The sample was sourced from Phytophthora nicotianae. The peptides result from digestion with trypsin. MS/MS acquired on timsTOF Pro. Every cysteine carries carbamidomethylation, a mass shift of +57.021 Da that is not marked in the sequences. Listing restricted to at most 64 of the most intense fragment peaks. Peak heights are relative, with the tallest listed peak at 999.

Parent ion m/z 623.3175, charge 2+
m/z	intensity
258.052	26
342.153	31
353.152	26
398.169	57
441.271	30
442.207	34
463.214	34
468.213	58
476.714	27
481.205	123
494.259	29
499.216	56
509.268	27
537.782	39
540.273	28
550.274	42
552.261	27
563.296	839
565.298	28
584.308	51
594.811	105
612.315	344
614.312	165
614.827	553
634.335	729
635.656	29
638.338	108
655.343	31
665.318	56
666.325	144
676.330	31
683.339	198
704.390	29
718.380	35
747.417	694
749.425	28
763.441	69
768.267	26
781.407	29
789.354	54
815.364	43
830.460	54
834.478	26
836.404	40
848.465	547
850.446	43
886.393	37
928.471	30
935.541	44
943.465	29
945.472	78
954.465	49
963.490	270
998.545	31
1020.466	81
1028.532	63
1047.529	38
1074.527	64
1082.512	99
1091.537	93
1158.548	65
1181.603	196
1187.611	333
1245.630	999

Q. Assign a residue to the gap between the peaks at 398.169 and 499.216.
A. They sit 101.047 apart, and that matches threonine (T) (residue mass 101.048).

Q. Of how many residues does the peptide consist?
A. The peptide has 11 residues.

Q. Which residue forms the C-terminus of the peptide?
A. Arginine, R.

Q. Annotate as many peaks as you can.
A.
* 563.296 = y4
* 634.335 = y5
* 747.417 = y6
* 848.465 = y7
* 963.490 = y8
* 594.811 = y10++
* 398.169 = b4
* 499.216 = b5
* 683.339 = b7
* 943.465 = b9
* 830.460 = y7-H2O
* 1074.527 = y9-NH3
* 481.205 = b5-H2O
* 655.343 = a7
* 614.312 = p-H2O++
* 1245.630 = p

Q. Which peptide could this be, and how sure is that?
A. GPQDTLAPYQR
Certainty: almost certain, 99%

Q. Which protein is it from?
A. PLANT CADMIUM RESISTANCE 3 protein (AM587_10014903, W2JK00), residues 149 to 159.